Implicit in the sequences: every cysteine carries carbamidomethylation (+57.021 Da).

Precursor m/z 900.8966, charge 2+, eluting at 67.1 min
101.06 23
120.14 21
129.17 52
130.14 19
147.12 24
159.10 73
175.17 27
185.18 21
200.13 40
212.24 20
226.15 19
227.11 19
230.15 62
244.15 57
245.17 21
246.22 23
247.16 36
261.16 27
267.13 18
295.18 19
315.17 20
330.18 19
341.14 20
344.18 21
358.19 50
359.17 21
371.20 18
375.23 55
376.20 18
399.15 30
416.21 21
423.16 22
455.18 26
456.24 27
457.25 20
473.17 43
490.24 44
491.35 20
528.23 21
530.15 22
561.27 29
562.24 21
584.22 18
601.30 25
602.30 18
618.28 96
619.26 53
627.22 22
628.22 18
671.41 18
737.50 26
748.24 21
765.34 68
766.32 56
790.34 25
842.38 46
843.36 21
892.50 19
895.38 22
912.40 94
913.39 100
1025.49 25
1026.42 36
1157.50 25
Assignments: Imm-F = 120.14, y1-H2O = 129.17, y1 = 147.12, b2 = 159.10, b3 = 230.15, y2-NH3 = 244.15, y2 = 261.16, a4 = 330.18, b4-NH3 = 341.14, b4 = 358.19, y3 = 375.23, y3 13C = 376.20, b5-H2O = 455.18, b5-NH3 = 456.24, b5 = 473.17, y4 = 490.24, b6 = 530.15, y5 = 561.27, y6-NH3 = 601.30, y6 = 618.28, b7-H2O = 627.22, y7 = 765.34, y8-NH3 = 895.38, y8 = 912.40, y9 = 1025.49
Possible sequences:
1. TGAQDGDMIFFGADNNK | 99%
Modifications: none
Chemical formula: C76H113N21O28S
Calculated mass: 1799.7785 Da
Explained intensity: 50%
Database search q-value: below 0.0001
Order not shown by the fragments: T1-G2, D7-M8

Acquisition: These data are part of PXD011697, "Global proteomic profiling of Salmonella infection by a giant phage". Organism: Salmonella phage SPN3US. The sample: material: cells; medium: M9CA medium with glucose. Cleaved with trypsin. Spectrometer: Orbitrap Fusion Lumos. Low-resolution MS/MS; allow 0.5 m/z on fragment masses.